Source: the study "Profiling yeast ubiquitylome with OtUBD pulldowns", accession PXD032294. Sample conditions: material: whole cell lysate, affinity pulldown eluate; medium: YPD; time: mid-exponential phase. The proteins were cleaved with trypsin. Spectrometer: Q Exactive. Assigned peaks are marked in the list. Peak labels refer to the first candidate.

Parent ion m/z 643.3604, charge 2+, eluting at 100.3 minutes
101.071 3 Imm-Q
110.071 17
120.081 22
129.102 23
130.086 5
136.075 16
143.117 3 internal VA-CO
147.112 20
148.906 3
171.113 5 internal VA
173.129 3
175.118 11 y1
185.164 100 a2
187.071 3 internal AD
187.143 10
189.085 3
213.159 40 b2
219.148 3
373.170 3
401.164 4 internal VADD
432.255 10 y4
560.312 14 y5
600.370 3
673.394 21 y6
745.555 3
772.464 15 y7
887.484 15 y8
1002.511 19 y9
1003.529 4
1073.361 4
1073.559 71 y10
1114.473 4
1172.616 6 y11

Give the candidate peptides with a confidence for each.
IVADDVIQGISR
Estimated probability: 99%
Other candidates: none close

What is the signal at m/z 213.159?
The ion b2 accounts for m/z 213.159: the first 2 residues (IV), charge 1+.